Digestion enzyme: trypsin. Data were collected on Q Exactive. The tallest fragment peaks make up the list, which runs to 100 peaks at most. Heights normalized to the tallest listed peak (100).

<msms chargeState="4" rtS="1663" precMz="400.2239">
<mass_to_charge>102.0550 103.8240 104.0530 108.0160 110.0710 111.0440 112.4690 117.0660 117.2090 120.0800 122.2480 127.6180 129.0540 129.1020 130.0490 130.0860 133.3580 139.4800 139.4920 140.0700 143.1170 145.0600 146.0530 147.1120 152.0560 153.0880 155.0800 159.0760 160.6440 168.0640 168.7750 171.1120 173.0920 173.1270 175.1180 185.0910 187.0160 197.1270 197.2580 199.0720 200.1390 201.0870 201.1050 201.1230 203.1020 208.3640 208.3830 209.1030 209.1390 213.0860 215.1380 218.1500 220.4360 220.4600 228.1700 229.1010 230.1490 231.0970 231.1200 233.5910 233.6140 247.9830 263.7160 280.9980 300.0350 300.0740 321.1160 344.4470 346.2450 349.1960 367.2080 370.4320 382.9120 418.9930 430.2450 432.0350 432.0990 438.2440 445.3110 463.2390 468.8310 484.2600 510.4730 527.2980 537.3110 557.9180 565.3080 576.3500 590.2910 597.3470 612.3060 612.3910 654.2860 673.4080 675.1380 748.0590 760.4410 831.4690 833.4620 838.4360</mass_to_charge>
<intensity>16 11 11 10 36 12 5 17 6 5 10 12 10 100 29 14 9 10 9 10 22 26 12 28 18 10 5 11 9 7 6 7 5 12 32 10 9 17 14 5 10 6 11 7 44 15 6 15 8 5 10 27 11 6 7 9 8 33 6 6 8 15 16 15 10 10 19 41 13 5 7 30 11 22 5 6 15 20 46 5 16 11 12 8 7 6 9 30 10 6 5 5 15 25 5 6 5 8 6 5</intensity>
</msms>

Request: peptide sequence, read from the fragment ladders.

Neutral mass 1596.866 Da (precursor m/z 400.2239, 4+).

Reading the y ions from the C-terminus, with water plus a proton (19.018) as the start:
y1 147.1120: +128.0942 = K
y2 218.1500: +71.0380 = A
y3 346.2450: +128.0950 = K
y4 445.3110: +99.0660 = V
y5 576.3500: +131.0390 = M
y6 673.4080: +97.0580 = P
y7 760.4410: +87.0330 = S
y8 831.4690: +71.0280 = A
The whole peptide (MH+) lies 766.40 above the last y ion, matching unidentified residues

From the N-terminus, the b series, with one proton (1.007) as its origin:
b2 230.1490: +229.1417 = a gap (could be K + T, in either order)
b3 367.2080: +137.0590 = H
b4 438.2440: +71.0360 = A
b5 537.3110: +99.0670 = V
b 838.4360: +301.1250 = a gap (could be D + W, in either order)

Joining the ladders at b 537.3110 and y 831.4690: 230.10 = a gap (could be E + T, or M + V, in either order)

Result: [229.1417]HAV[230.10]ASPMVKAK, incomplete where a mass is shown.

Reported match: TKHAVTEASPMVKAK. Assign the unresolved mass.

229.1417: TK, 229.143 by calculation
230.10: TE, 230.090 by calculation
Whole peptide: calculated 1596.866 Da, measured 1596.866.

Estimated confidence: very high, 99%
Assigned peaks: {"102.0550": "imm. E", "104.0530": "imm. M", "110.0710": "imm. H", "129.1020": "y1-H2O", "130.0860": "y1-NH3", "147.1120": "y1", "200.1390": "y2-H2O", "201.1230": "y2-NH3", "218.1500": "y2", "230.1490": "b2", "346.2450": "y3", "349.1960": "b3-H2O", "367.2080": "b3", "430.2450": "int(MVKA)", "438.2440": "b4", "445.3110": "y4", "463.2390": "b9 2+", "527.2980": "int(PMVKA)", "537.3110": "b5", "576.3500": "y5", "673.4080": "y6", "760.4410": "y7", "831.4690": "y8", "838.4360": "b8"}